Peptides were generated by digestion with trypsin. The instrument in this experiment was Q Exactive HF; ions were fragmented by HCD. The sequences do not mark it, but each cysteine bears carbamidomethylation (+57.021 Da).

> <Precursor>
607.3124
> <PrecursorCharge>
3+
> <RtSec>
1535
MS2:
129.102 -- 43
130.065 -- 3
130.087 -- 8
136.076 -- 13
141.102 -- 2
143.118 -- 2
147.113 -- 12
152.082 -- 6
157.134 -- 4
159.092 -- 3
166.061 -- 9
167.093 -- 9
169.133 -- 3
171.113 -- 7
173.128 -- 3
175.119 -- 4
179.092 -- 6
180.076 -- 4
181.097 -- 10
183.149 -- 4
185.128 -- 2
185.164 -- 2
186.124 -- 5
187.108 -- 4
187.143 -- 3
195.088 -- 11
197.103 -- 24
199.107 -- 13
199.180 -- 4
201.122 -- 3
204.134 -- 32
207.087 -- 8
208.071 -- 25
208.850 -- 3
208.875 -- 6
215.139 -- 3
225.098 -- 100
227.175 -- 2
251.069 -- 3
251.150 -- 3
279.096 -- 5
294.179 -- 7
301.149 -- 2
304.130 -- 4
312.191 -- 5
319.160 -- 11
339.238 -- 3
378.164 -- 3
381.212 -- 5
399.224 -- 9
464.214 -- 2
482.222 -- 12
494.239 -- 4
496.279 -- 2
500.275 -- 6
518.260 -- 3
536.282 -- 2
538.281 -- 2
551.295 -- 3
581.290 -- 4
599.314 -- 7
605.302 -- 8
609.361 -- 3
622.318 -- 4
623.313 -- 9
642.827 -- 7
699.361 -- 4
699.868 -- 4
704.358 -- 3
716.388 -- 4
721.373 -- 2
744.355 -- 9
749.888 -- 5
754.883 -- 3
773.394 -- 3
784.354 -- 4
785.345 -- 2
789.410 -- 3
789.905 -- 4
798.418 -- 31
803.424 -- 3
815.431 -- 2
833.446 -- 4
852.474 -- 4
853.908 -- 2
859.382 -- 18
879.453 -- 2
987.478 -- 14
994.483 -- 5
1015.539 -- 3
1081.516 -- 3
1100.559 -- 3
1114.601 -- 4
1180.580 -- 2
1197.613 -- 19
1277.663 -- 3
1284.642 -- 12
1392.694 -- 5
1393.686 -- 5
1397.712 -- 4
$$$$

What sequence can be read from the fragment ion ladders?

In neutral form, the 3+ precursor at m/z 607.3124 has a mass of 1818.915 Da.

y-ion series, C-terminus onward, starting at 19.018 (water plus a proton):
y1 147.113: +128.095 = K
y2 204.134: +57.021 = G
y3 319.160: +115.026 = D
y4 482.222: +163.062 = Y
y5 581.290: +99.068 = V
y6 744.355: +163.065 = Y
y7 859.382: +115.027 = D
y8 987.478: +128.096 = K
y9 1100.559: +113.081 = L/I
y10 1197.613: +97.054 = P
y11 1284.642: +87.029 = S
y12 1397.712: +113.070 = L/I
Delta mass, final y ion to intact peptide (MH+): 422.21 = an open gap

b ions read from the N-terminal end; the starting point is a proton (1.007):
b2 225.098: +224.091 = a mass that would fit H + S
b 536.282: +311.184 = an open gap
b 623.313: +87.031 = S
b 833.446: +210.133 = a mass that would fit L/I + P

Given the precursor mass, the b ion at 225.098 and the y ion at 1397.712 break bonds that are 198.12 apart: a mass that would fit P + T, or V + V

Sequence with mass gaps: (224.091 Da)(198.12 Da)LSPLKDYVYDGK. Leu and Ile weigh the same, so both are written L.

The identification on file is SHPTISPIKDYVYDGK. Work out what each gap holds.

224.091 = SH (calculated 224.091)
198.12 = PT (calculated 198.100)
Its calculated mass is 1818.915 Da, and the precursor gives 1818.915.

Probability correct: 0.99
Peak labels: b(2) 225.098; y(1)-H2O 129.102; y(2) 204.134; y(14)^2 798.418; a(2) 197.103; y(10) 1197.613; y(7) 859.382; y(8) 987.478; int(PT) 199.107; Y immonium 136.076; y(11) 1284.642; y(4) 482.222; y(1) 147.113; y(3) 319.160; int(PT-H2O) 181.097; b(6) 623.313; y(6) 744.355; int(PTIS) 399.224; y(1)-NH3 130.087; b(6)-H2O 605.302; b(2)-H2O 207.087; int(PTI-H2O) 294.179; int(PT-CO) 171.113; y(11)^2 642.827; y(10)^2 599.314; int(PTI) 312.191; y(2)-H2O 186.124; y(13)^2 749.888; int(DY) 279.096; y(2)-NH3 187.108; b(8) 833.446; y(12) 1397.712; y(5) 581.290; y(14)-NH3^2 789.905; y(12)^2+i 699.868; y(8)^2 494.239; y(12)^2 699.361; int(IS) 201.122; int(TI) 215.139; int(IS-CO) 173.128; int(TI-CO) 187.143; y(9) 1100.559; int(DYV) 378.164; y(14)-H2O^2 789.410; int(PIK) 339.238; int(PTISPI) 609.361; y(10)-NH3 1180.580; int(PTISP) 496.279; b(8)-H2O 815.431; b(5) 536.282; y(3)-H2O 301.149; y(4)-H2O 464.214